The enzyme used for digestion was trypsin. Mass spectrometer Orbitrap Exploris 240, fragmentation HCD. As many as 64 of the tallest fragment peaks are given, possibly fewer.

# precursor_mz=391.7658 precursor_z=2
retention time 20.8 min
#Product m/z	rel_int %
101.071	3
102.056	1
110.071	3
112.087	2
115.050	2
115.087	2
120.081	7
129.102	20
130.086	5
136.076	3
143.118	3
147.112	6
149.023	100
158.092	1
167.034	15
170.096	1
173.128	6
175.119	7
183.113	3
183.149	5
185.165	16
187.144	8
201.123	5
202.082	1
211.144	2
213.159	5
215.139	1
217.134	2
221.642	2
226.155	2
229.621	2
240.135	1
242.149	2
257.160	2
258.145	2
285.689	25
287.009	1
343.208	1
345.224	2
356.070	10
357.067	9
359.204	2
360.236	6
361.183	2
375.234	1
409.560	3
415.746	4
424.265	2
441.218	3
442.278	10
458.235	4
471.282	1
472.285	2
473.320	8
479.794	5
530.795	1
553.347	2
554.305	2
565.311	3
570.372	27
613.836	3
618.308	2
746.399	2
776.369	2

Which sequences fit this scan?
IVPLGRK
Reliability: fairly high

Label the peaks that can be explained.
147.112 -> y1 +K, 360.236 -> y3 +GR, 473.320 -> y4 +L, 570.372 -> y5 +P, 285.689 -> y5 2+, 213.159 -> b2 +IV, 129.102 -> y1-H2O, 130.086 -> y1-NH3, 343.208 -> y3-NH3, 553.347 -> y5-NH3, 185.165 -> a2, 424.265 -> int. PLGR, 112.087 -> imm. R-NH3

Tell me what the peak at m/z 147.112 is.
m/z 147.112 corresponds to y1, i.e. the last residue (K), charge 1+.

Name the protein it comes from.
Leucine-rich repeat-containing protein 47 (LRRC47, Q8N1G4), residues 399 to 405.

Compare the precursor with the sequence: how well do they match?
The deviation from the calculated m/z of 391.7660 is -0.5 ppm.